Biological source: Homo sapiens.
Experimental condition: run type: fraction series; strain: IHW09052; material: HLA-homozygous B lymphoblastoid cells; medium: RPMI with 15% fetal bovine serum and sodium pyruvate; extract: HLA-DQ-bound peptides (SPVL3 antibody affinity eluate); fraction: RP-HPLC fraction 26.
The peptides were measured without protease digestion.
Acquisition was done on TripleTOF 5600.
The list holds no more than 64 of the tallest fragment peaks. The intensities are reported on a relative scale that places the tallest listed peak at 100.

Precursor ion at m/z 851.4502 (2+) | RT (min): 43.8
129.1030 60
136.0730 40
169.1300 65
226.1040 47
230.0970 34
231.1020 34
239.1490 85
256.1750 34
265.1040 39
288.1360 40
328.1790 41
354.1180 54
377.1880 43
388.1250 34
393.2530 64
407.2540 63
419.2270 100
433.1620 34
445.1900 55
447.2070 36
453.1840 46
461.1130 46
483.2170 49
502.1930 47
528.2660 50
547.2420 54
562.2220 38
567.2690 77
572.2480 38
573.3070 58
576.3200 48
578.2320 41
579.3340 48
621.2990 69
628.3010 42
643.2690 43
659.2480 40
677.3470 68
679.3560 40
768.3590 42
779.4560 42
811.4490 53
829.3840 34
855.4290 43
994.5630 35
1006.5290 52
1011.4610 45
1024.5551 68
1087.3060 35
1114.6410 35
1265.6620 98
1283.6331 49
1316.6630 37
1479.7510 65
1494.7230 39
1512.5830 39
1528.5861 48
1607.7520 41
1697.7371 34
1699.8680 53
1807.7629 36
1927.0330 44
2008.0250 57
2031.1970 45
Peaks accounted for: 169.1300: a2, 407.2540: b4, 419.2270: y4, 779.4560: b7, 1006.5290: b10-H2O, 1024.5551: b10, 1265.6620: b13-H2O, 1283.6331: b13, 1479.7510: b15
ID: VPIPWVSGTSASTPVFG 90%
Modifications: none; Monoisotopic mass: 1700.8774 Da; Mass error: +5.0 ppm; Cleavages seen: 5 of 16; Protein match: Tripeptidyl-peptidase 1 (TPP1, O14773); Neutral mass: 1700.886 Da; Residues whose order the peaks leave open: V1-P4, W5-S7, G8-S10, A11-T13, P14-V15, F16-G17